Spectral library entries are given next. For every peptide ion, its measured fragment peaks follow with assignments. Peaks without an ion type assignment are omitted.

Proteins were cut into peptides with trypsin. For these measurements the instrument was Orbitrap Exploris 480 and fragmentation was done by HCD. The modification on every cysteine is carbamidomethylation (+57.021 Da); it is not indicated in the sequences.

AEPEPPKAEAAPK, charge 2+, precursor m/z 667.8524
102.055 76 = Imm-E
129.102 107 = y1-18
147.112 104 = y1
173.092 207 = a2
201.087 239 = b2
226.154 59 = y2-18
244.165 351 = y2
298.139 59 = b3
386.239 55 = y4
454.763 1000 = y9(2+)
567.810 878 = y11(2+)
811.463 117 = y8
908.518 914 = y9
1037.565 61 = y10
1091.532 97 = b11
1134.608 298 = y11
Probability correct: 99%

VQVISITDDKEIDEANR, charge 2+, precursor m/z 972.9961
175.118 74 = y1
200.139 34 = a2
201.123 35 = int. IS
211.108 98 = b2-17
213.159 30 = int. VI
228.134 1000 = b2
282.180 47 = int. VIS-18
289.161 27 = y2
300.192 37 = int. VIS
327.202 826 = b3
341.220 37 = int. QVI
360.197 98 = y3
412.291 61 = a4
423.260 68 = b4-17
428.250 35 = int. QVIS
440.288 153 = b4
489.240 258 = y4
509.308 220 = b5-18
527.319 101 = b5
604.269 118 = y5
622.388 93 = b6-18
623.382 31 = b6-17
640.406 28 = b6
717.348 89 = y6
741.449 34 = b7
753.355 159 = y13(2+)
809.898 228 = y14(2+)
846.392 147 = y7
859.432 270 = y15(2+)
923.461 68 = y16(2+)
963.993 90 = prec-18(2+)
964.488 117 = prec-17(2+)
1089.510 200 = y9
1204.542 238 = y10
1228.634 62 = b11
1305.591 748 = y11
1341.727 44 = b12
1418.667 229 = y12
1456.750 115 = b13
1487.686 32 = y13-18
1488.681 44 = y13-17
1505.707 796 = y13
1585.809 45 = b14
1618.795 346 = y14
1717.872 206 = y15
Probability correct: 99%

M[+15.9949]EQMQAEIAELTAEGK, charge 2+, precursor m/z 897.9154
101.071 504 = Imm-Q
129.102 271 = y1-18
204.134 322 = y2
213.087 257 = b2-64
240.097 368 = int. AEG-18
258.109 551 = int. AEG
277.086 432 = b2
311.134 236 = int. QAE-18
329.144 357 = int. QAE
333.177 215 = y3
341.145 186 = b3-64
404.213 359 = y4
405.143 987 = b3
505.261 367 = y5
536.185 305 = b4
618.343 395 = y6
664.242 223 = b5
735.280 249 = b6
747.383 281 = y7
818.424 703 = y8
931.501 438 = y9
1060.548 540 = y10
1131.590 1000 = y11
1259.632 706 = y12
1390.680 597 = y13
Probability correct: 99%